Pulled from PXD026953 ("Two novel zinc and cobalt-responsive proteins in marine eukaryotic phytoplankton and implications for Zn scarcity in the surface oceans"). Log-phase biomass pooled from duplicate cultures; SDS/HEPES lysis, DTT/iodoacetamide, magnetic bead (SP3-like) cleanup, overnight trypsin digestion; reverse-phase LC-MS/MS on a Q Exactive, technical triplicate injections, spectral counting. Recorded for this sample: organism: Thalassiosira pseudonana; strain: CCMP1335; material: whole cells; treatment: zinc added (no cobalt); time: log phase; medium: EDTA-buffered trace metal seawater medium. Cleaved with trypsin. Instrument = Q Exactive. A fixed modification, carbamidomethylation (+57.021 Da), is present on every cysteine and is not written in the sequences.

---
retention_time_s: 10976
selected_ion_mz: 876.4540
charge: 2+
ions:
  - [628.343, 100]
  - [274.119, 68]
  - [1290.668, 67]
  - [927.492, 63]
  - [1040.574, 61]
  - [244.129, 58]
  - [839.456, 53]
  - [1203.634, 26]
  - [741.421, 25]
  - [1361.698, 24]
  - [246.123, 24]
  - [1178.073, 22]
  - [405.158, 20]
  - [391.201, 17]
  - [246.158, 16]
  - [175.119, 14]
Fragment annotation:
175.119,y1
246.158,y2
628.343,y6
741.421,y7
927.492,y9
1040.574,y10
1203.634,y11
1290.668,y12
1361.698,y13
244.129,b3
391.201,b4
Best hit: TAAFASYLDALPVGEAR [99%]
Modified residues: none; Chemical formula: C79H122N20O25; Calculated mass: 1750.8890 Da; Mass error: +2.5 ppm; Matched intensity: 71%; Bond coverage: 10 of 16; Protein match: Diatom pyrenoid component 2 domain-containing protein (THAPSDRAFT_21081, B8BSI9); Neutral mass: 1750.893 Da